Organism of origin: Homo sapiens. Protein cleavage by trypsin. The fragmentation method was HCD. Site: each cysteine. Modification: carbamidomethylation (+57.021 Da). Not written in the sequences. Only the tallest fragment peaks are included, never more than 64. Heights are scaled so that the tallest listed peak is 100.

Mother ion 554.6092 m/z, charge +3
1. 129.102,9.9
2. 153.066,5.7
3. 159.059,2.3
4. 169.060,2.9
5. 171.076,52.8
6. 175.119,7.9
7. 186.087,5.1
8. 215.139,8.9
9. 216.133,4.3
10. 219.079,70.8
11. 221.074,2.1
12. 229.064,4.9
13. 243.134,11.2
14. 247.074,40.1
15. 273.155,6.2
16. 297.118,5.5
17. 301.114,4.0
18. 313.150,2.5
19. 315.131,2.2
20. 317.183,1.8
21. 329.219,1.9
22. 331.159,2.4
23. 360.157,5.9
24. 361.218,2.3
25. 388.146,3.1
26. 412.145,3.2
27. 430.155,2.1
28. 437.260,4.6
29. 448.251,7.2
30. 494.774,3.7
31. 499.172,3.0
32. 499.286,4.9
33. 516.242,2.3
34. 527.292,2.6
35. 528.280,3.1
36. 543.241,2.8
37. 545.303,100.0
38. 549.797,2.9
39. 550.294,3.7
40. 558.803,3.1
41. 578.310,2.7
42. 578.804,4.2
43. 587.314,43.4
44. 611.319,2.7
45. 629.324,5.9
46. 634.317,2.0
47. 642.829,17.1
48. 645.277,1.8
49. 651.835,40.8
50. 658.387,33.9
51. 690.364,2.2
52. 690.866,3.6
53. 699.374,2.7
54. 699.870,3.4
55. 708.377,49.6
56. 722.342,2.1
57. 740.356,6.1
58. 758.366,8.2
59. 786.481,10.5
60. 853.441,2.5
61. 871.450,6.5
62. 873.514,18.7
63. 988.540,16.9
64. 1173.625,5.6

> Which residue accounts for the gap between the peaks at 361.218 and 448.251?
The residue matching the gap of 87.033 is serine (S), residue mass 87.032.

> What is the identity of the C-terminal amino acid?
It is arginine (R).

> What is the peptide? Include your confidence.
DMLEGQDSKLPSSVR
Assignment confidence: almost certain, 99%
Runners-up: none close

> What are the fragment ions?
y1 +R at 175.12, y3 +SV at 361.22, y4 +S at 448.25, y5 +P at 545.30, y5^2+ at 273.16, y6 +L at 658.39, y7 +K at 786.48, y8 +S at 873.51, y8^2+ at 437.26, y9 +D at 988.54, y9^2+ at 494.77, y10^2+ +Q at 558.80, y11 +G at 1173.63, y11^2+ at 587.31, y12^2+ +E at 651.84, y13^2+ +L at 708.38, b2 +DM at 247.07, b3 +L at 360.16, y5-18 at 527.29, y5-17 at 528.28, y10-18^2+ at 549.80, y10-17^2+ at 550.29, y11-18^2+ at 578.31, y11-17^2+ at 578.80, y12-18^2+ at 642.83, y13-18^2+ at 699.37, y13-17^2+ at 699.87, b2-18 at 229.06, a2 at 219.08, internal-GQ at 186.09, internal-LE-28 at 215.14, internal-SK at 216.13, internal-LE at 243.13, internal-EGQ-18 at 297.12, internal-GQD at 301.11, internal-DSK-18 at 313.15, internal-EGQ at 315.13, internal-SKL at 329.22, internal-DSK at 331.16, internal-GQDS at 388.15, internal-EGQD at 430.16

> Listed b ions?
b2 and b3.

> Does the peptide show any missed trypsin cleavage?
Count: 1. Location: after K9.